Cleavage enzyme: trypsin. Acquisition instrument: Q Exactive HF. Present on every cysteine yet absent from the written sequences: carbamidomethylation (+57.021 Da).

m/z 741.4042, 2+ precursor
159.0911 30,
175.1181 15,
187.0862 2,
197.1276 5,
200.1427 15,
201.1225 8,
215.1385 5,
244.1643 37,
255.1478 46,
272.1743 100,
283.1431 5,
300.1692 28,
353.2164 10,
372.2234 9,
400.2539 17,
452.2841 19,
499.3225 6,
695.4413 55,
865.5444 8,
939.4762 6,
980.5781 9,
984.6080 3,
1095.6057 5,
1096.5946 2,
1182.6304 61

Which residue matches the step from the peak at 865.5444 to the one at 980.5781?
Between the peaks lies a gap of 115.0337, matching asparagine (N) with deamidation, for which the residue mass is 115.0269.

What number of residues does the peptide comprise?
Number of residues: 14.

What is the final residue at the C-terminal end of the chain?
It is lysine (K).

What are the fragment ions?
y2 at 244.1643 | y4 at 400.2539 | y5 at 499.3225 | y7 at 695.4413 | y9 at 865.5444 | y10 at 980.5781 | y11 at 1095.6057 | y12 at 1182.6304 | b2 at 300.1692 | a2 at 272.1743 | int PV at 197.1276 | int LS at 201.1225 | int PVVG at 353.2164 | int PVVGV at 452.2841 | imm. W at 159.0911

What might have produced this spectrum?
WLSDN[+0.9840]GIPVVGVPK, 99%

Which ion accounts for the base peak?
The annotation at m/z 272.1743 is a2, which stands for the first 2 residues (WL), charge 1+, minus CO.

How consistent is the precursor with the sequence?
theoretical_mz=741.4036; error=+0.9 ppm.

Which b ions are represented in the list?
b2.